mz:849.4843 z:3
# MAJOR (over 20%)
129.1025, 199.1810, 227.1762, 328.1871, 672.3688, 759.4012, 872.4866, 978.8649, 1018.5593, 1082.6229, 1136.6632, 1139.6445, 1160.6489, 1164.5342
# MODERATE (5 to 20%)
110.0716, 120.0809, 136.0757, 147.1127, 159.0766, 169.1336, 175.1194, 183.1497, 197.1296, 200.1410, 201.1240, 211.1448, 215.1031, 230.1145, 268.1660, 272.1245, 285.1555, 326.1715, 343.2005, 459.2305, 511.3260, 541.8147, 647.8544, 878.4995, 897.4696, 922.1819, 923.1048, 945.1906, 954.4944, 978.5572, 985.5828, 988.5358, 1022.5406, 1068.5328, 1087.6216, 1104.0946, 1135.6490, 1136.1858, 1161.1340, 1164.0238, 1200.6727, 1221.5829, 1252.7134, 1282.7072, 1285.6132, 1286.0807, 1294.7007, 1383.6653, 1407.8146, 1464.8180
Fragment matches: 759.4012 (y7), 1139.6445 (y11), 672.3688 (y6), 872.4866 (y8), 1082.6229 (y10), 199.1810 (a2), 227.1762 (b2), 1018.5593 (y19++), 541.8147 (y10++), 211.1448 (internal PL), 1294.7007 (b12), 183.1497 (internal PL-CO), 175.1194 (y1), 1104.0946 (y21++), 647.8544 (b12++), 201.1240 (internal IS), 268.1660 (internal IGP), 1464.8180 (b14), 326.1715 (internal PLD), 159.0766 (internal SA), 285.1555 (internal LGN), 511.3260 (b5)
Peptide: LILGNPLDKNTDIGPLISPESALR
ID confidence: 90%
Calculated mass: 2545.4116 Da
Intensity explained: 49%
Bonds covered: 10 of 23
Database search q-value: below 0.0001
Organism: Methanococcus maripaludis
Measured neutral mass: 2545.431 Da
Order taken from the database: G4-N5, P6-D12, P15-L16, P19-L23

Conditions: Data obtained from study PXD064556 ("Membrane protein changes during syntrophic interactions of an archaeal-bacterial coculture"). The study covers Nitratidesulfovibrio vulgaris str. Hildenborough and Methanococcus maripaludis S2. Sample conditions: treatment: monoculture; material: whole cells; medium: CCMA medium, anaerobic, 37 °C; time: stationary phase. Digestion protease: trypsin. The fragmentation method was HCD, and the measurements were made on Orbitrap Exploris 480.